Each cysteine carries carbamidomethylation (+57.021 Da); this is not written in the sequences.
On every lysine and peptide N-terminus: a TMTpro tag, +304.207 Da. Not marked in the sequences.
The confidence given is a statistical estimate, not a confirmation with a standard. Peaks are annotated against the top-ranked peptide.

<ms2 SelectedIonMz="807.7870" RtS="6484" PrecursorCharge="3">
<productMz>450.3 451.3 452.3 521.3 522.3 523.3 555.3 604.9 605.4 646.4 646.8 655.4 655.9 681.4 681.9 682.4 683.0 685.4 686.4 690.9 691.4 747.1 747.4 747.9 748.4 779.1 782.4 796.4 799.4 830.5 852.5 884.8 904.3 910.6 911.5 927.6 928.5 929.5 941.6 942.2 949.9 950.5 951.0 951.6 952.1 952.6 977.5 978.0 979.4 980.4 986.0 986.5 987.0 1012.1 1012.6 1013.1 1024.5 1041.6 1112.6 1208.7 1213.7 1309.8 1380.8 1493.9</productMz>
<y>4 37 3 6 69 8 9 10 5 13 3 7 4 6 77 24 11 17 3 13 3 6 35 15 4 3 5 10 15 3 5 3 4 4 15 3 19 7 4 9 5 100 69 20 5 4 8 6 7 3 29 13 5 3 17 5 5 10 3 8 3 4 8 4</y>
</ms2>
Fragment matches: y1 +K at 451.3; y2 +A at 522.3; y3 +Y at 685.4; y4 +N at 799.4; y5 +E at 928.5; y6 +I at 1041.6; y6++ at 521.3; y7 +A at 1112.6; y8 +T at 1213.7; b5 at 852.5; b7++ +QE at 555.3; b8 +V at 1208.7; b8++ at 604.9; b9 +T at 1309.8; b9++ at 655.4; b10 +A at 1380.8; b10++ at 690.9; b11 +I at 1493.9; b11++ at 747.4; b14++ +ENY at 950.5; b15++ +A at 986.0; y4-NH3 at 782.4; y5-H2O at 910.6; y5-NH3 at 911.5; b9-H2O++ at 646.4; b10-H2O++ at 681.9; b14-H2O++ at 941.6; b15-H2O++ or b15-NH3++ at 977.5; y1 M+1 at 452.3; y2 M+1 at 523.3; y3 M+1 at 686.4; y5 M+1 at 929.5
Ranking:
1) TFLSVQEVTAIENYAK (prob. 99%)
Modified residues: only the fixed ones | Molecular formula: C98[13C]14H179N21[15N]4O33 | Precursor error: -2.3 ppm | Intensity explained: 66% | Bonds covered: 10 of 15 | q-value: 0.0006 | Precursor neutral mass: 2420.339 Da

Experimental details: Sample origin: Macaca mulatta. Experimental condition: run type: fraction series; material: seminal fluid; mixed conditions: pre-THC, moderate THC, heavy THC and post-discontinuation samples plus pooled reference. The protease used was trypsin. The spectra were recorded on Orbitrap Fusion. Fragment m/z values are accurate only to about 0.5.